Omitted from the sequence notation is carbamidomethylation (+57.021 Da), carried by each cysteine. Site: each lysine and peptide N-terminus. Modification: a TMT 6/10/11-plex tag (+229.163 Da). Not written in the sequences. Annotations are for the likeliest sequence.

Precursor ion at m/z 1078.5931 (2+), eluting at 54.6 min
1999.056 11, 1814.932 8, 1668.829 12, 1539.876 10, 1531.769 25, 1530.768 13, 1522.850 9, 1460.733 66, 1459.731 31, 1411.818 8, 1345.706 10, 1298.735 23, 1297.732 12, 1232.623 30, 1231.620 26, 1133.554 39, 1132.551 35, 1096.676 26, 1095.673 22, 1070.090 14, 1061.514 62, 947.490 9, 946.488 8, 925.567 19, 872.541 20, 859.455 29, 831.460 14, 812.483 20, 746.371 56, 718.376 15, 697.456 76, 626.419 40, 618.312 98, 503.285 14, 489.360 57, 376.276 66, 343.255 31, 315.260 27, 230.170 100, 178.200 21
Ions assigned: 376.28 -> y(1) +K | 489.36 -> y(2) +L | 626.42 -> y(3) +H | 697.46 -> y(4) +A | 812.48 -> y(5) +D | 925.57 -> y(6) +L | 1095.67 -> y(8) +AV | 1297.73 -> y(10) +SD | 343.26 -> b(1) +I | 503.29 -> b(2) +C | 618.31 -> b(3) +D | 746.37 -> b(4) +Q | 859.46 -> b(5) +I | 946.49 -> b(6) +S | 1061.51 -> b(7) +D | 1132.55 -> b(8) +A | 1231.62 -> b(9) +V | 1459.73 -> b(11) +LD | 1530.77 -> b(12) +A | 315.26 -> a(1) | 718.38 -> a(4) | 831.46 -> a(5) | 1070.09 -> precursor-NH3++ | 230.17 -> cleaved tag | 947.49 -> b(6) isotope | 1096.68 -> y(8) isotope | 1133.55 -> b(8) isotope | 1232.62 -> b(9) isotope
First choice: ICDQISDAVLDAHLK
P(correct): 0.99
Modifications: only the fixed ones
Elemental formula: C88[13C]8H160N22[15N]2O29S
Theoretical neutral mass: 2155.1713 Da
Error: +0.2 ppm
Explained intensity: 82%
Bonds covered: 14 of 14
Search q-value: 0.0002
Order not fixed by the main ion series: none

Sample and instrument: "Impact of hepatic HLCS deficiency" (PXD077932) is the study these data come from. Material from Mus musculus was analysed. The digest was prepared with trypsin. Measured on Orbitrap Fusion Lumos (HCD).